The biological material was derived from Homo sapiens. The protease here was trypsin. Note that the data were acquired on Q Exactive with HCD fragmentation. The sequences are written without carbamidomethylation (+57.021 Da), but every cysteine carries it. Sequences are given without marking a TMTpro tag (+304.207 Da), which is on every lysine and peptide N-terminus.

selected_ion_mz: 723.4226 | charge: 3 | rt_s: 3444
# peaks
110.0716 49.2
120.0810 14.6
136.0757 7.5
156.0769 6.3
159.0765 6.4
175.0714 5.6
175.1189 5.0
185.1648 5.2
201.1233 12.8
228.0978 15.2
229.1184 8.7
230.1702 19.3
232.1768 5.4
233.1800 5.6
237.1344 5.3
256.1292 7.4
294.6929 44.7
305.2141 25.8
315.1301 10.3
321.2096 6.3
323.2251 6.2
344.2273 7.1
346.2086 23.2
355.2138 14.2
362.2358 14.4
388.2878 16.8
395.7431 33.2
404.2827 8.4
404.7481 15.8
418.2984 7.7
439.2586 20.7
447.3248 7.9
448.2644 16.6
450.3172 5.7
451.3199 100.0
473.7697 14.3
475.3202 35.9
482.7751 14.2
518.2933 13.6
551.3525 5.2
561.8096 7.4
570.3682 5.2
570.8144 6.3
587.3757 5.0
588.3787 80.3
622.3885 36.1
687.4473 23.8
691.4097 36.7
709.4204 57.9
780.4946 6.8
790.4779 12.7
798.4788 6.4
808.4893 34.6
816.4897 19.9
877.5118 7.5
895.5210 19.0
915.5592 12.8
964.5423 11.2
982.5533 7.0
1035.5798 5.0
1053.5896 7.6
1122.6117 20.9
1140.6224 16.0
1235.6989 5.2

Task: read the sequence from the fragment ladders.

The precursor ion (m/z 723.4226, charge 3+) has a neutral mass of 2167.246 Da.

Start at 19.018 (water plus a proton) and follow the y series from the C-terminus:
y1 451.3199: +432.3021 = K(+304.21)
y2 588.3787: +137.0588 = H
y3 687.4473: +99.0686 = V
y4 816.4897: +129.0424 = E
y5 915.5592: +99.0695 = V
From the end of the y ladder to the whole peptide (MH+): 1252.69 = an unread stretch

The b series is read from the N-terminus and starts from a proton (1.007):
b1 362.2358: +361.2285 = G with the terminal +304.21
b2 475.3202: +113.0844 = L/I
b3 622.3885: +147.0683 = F
b4 709.4204: +87.0319 = S
b5 808.4893: +99.0689 = V
b6 895.5210: +87.0317 = S
b7 982.5533: +87.0323 = S
b8 1053.5896: +71.0363 = A
b9 1140.6224: +87.0328 = S

Across the two ladders, b 1140.6224 to the complement of y 915.5592: 113.08 = L/I

Result: GIFSVSSASLVEVHK, 2167.250 Da (calculated). The mass differences alone cannot distinguish L from I.

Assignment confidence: very strong
Interpreted peaks:
451.3199 → y1
588.3787 → y2
294.6929 → y2²⁺
687.4473 → y3
344.2273 → y3²⁺
816.4897 → y4
915.5592 → y5
362.2358 → b1
475.3202 → b2
622.3885 → b3
709.4204 → b4
808.4893 → b5
895.5210 → b6
982.5533 → b7
1053.5896 → b8
1140.6224 → b9
570.3682 → y2-H2O
798.4788 → y4-H2O
691.4097 → b4-H2O
790.4779 → b5-H2O
877.5118 → b6-H2O
964.5423 → b7-H2O
1035.5798 → b8-H2O
1122.6117 → b9-H2O
1235.6989 → b10-H2O
447.3248 → a2
780.4946 → a5
159.0765 → internal-SA
175.0714 → internal-SS
201.1233 → internal-SL
229.1184 → internal-VE
237.1344 → internal-VH
110.0716 → imm(H)
120.0810 → imm(F)
305.2141 → whole tag